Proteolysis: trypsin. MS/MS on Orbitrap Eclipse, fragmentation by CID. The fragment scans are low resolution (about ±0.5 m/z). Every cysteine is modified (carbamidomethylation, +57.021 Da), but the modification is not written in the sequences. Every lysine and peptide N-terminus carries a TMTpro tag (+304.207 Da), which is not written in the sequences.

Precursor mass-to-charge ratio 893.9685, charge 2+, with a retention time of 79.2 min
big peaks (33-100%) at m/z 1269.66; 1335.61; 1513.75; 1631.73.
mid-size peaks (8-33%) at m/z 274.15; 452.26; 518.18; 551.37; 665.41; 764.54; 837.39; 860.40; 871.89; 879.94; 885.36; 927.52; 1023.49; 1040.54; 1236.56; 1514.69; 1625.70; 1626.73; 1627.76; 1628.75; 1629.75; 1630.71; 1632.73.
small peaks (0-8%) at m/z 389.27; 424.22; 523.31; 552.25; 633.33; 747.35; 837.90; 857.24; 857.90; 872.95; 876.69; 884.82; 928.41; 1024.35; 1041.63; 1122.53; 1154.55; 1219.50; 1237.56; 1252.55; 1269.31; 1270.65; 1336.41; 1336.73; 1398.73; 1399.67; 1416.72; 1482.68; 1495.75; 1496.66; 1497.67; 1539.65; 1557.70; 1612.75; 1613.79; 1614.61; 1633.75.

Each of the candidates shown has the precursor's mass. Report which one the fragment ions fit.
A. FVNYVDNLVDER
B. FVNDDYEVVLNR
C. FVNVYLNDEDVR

Answer: C
Matches (b and y ions) = 11 for A, 7 for B and 21 for C.

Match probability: 0.99
Identified fragments: {"y2": 274.15, "y3": 389.27, "y4": 518.18, "y5": 633.33, "y7": 860.40, "y8": 1023.49, "y9": 1122.53, "y10": 1236.56, "y11": 1335.61, "b1": 452.26, "b2": 551.37, "b3": 665.41, "b4": 764.54, "b5": 927.52, "b6": 1040.54, "b7": 1154.55, "b8": 1269.66, "b9": 1398.73, "b10": 1513.75, "b11": 1612.75, "y10-NH3": 1219.50, "b8-NH3": 1252.55, "b10-H2O": 1495.75, "b10-NH3": 1496.66, "a1": 424.22, "a2": 523.31, "b2 isotope": 552.25, "b5 isotope": 928.41, "y8 isotope": 1024.35, "b6 isotope": 1041.63, "y10 isotope": 1237.56, "b8 isotope": 1270.65, "y11 isotope": 1336.41, "b9 isotope": 1399.67, "b10-NH3 isotope": 1497.67, "b10 isotope": 1514.69, "b11 isotope": 1613.79}